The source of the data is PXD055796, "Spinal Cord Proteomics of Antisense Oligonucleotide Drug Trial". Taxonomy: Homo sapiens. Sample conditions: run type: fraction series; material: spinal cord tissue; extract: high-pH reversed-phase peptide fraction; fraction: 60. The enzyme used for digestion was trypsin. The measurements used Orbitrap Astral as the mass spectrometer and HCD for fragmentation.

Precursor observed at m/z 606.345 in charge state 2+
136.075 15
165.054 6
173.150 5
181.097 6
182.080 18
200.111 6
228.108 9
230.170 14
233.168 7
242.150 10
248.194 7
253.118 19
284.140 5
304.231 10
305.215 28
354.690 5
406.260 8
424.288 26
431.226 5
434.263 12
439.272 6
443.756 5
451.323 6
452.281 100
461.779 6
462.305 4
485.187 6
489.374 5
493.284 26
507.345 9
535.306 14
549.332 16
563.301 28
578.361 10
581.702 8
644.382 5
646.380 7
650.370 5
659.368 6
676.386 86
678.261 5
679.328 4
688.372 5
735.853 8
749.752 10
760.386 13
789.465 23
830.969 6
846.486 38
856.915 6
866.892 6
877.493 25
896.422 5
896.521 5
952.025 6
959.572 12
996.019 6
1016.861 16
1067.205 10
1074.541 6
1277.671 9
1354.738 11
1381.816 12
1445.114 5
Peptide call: (+304.21)-EELIGIAY, probability 99%
Mods: a TMTpro tag on the N-terminus
Elemental formula: C50[13C]7H91N9[15N]2O17
Intensity explained: 38%
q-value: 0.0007
From protein: Fermitin family homolog 2 (FERMT2, Q96AC1)
Location: 583-590
Precursor neutral mass: 1210.675 Da
Peptide ends: one end was not made by the enzyme
Fragment matches: {"immonium Y": 136.075, "y1": 182.080, "internal GIA": 242.150, "y2": 253.118, "cleaved tag": 305.215, "a1": 406.260, "b1": 434.263, "a2": 535.306, "b2": 563.301, "b3": 676.386, "b4": 789.465, "b5": 846.486, "b6": 959.572}